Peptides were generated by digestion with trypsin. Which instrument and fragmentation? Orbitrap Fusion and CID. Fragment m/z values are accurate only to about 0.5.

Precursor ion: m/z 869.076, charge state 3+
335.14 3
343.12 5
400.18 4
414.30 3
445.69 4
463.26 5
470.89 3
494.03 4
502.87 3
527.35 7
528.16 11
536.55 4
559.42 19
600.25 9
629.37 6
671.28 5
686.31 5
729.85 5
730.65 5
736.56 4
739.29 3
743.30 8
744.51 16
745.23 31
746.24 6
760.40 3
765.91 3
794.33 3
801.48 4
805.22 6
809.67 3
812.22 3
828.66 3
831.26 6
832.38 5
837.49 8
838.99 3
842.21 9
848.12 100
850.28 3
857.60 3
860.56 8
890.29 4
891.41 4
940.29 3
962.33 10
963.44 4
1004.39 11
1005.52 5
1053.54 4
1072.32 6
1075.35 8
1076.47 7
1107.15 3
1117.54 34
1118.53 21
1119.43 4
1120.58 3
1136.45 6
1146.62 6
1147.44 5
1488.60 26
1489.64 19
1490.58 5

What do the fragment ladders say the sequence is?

Precursor neutral mass is 2604.206 Da (m/z 869.076, charge state 3+).

With water plus a proton (19.018) as the starting point, the y ladder from the C-terminus reads:
y2 335.14: +316.12 = a gap consistent with C(+57.02) + R
y3 463.26: +128.12 = Q
y4 600.25: +136.99 = H
y5 671.28: +71.03 = A
y6 831.26: +159.98 = C(+57.02)
y7 962.33: +131.07 = M
y8 1075.35: +113.02 = L/I
y(n) 1488.60: +413.25 = an unread stretch
Subtracting the last y ion from MH+: 1116.61 = an unread stretch

b ladder, starting at 1.007 for a proton, read from the N-terminus:
b2 400.18: +399.17 = a gap consistent with A + V, or G + L/I, after taking off the terminal +229.16
b3 528.16: +127.98 = Q
b4 629.37: +101.21 = T
b5 686.31: +56.94 = G
b6 743.30: +56.99 = G
b7 890.29: +146.99 = maybe F, or M(+15.99)
b8 1004.39: +114.10 = N
b9 1117.54: +113.15 = L/I

That gives {399.17}QTGG{146.99}NL{413.25}LMC(+57.02)AHQ{316.12}; these steps do not settle the rest. L is written for L/I.

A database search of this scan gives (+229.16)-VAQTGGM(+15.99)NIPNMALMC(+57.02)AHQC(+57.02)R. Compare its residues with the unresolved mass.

(+229.16)-VA weighs 399.268, for the gap of 399.17.
M(+15.99) weighs 147.035, for the gap of 146.99.
PNMA weighs 413.173, for the gap of 413.25.
C(+57.02)R weighs 316.132, for the gap of 316.12.
Its calculated mass is 2604.205 Da, and the precursor gives 2604.206.

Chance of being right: 99%
Labelled peaks:
335.14 → y2
400.18 → b2
463.26 → y3
528.16 → b3
559.42 → b9++
600.25 → y4
629.37 → b4
671.28 → y5
686.31 → b5
743.30 → b6
745.23 → y12++
765.91 → b13++
801.48 → y13++
831.26 → y6
890.29 → b7
962.33 → y7
963.44 → y7 isotope
1004.39 → b8
1005.52 → b8 isotope
1075.35 → y8
1076.47 → y8 isotope
1117.54 → b9
1118.53 → b9 isotope
1488.60 → y12
1489.64 → y12 isotope